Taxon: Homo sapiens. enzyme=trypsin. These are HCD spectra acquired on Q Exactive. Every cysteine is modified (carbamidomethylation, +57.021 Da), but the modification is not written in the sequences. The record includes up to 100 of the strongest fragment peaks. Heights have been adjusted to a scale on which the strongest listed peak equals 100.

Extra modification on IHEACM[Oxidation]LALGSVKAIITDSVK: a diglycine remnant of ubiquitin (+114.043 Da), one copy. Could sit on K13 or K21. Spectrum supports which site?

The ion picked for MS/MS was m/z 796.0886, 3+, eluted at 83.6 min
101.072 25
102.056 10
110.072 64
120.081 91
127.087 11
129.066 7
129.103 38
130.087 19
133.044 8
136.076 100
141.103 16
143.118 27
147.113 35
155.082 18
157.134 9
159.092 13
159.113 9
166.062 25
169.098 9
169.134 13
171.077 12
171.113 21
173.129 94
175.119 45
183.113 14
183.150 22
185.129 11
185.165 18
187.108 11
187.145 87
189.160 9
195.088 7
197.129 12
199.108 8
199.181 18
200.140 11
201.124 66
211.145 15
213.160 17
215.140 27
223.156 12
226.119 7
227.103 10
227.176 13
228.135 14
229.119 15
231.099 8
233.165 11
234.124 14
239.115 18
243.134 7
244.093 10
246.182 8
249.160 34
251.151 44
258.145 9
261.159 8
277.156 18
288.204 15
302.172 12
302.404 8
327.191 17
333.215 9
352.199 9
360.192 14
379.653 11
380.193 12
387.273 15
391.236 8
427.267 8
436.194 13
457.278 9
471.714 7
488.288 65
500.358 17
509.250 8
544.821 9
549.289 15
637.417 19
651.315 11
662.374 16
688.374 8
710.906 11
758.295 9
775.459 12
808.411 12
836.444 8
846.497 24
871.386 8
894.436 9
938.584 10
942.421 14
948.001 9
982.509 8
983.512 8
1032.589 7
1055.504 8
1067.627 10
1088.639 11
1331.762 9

Agreement with y1 at 147.113, y6 at 662.374 and y8 at 846.497 is found for K13 but not for K21. It sits on K13: IHEACM[Oxidation]LALGSVK[GG]AIITDSVK.

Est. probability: 0.99
Peak identities: 102.056 is imm E | 110.072 is imm H | 129.103 is y1-H2O | 130.087 is y1-NH3 | 133.044 is imm C(cam) | 147.113 is y1 | 223.156 is a2 | 226.119 is b4 2+ | 246.182 is y2 | 251.151 is b2 | 258.145 is LGS internal | 333.215 is y3 | 352.199 is a3 | 379.653 is b6 2+ | 380.193 is b3 | 427.267 is K[GG]AI internal | 436.194 is b7 2+ | 471.714 is b8 2+ | 544.821 is y9 2+ | 549.289 is y5 | 662.374 is y6 | 758.295 is b6 | 775.459 is y7 | 846.497 is y8 | 871.386 is b7 | 942.421 is b8 | 1055.504 is b9 | 1088.639 is y9 | 1331.762 is y12